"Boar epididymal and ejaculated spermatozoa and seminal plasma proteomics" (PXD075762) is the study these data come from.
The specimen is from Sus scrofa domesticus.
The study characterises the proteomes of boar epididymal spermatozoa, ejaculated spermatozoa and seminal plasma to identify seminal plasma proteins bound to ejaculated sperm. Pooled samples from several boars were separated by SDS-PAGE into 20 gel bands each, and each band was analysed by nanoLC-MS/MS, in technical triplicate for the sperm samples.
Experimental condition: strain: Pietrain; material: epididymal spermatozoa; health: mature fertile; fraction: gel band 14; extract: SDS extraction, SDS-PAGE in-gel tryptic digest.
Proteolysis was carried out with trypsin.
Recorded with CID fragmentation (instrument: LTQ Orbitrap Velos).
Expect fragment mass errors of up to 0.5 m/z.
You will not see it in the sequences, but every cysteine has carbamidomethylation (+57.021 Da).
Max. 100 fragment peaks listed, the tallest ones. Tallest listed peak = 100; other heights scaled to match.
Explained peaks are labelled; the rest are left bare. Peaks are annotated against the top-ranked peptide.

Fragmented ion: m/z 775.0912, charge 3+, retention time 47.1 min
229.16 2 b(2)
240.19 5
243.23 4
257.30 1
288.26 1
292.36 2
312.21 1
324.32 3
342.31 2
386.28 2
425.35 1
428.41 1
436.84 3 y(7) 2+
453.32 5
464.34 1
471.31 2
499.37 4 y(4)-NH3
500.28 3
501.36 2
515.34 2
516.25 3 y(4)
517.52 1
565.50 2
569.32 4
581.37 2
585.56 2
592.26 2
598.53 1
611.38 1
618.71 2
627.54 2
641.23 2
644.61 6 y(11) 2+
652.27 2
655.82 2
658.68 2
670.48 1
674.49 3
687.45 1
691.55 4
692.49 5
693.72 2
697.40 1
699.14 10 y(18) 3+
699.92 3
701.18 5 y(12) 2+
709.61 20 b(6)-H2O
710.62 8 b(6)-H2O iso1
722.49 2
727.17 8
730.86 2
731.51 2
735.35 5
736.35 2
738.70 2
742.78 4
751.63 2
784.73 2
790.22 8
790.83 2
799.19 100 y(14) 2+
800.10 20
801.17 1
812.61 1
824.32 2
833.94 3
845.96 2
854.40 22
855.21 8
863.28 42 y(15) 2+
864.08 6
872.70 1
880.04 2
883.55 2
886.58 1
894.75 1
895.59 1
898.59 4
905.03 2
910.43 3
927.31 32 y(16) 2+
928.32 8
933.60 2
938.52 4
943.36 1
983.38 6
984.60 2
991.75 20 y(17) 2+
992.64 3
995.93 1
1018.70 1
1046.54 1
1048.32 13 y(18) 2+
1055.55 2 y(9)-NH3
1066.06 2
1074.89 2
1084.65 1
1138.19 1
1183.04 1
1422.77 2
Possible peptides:
1) EVLEKQPVLSQAEARELVER	99%
Modifications: none
Elemental formula: C100H171N29O34
Monoisotopic mass: 2322.2543 Da
Precursor mass error: -1.1 ppm
Explained intensity: 52%
Cleavages seen: 9 of 19
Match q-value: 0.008
Observed mass: 2322.252 Da
Order taken from the database: E1-V2, P7-V8, S10-E13, A14-E16, L17-R20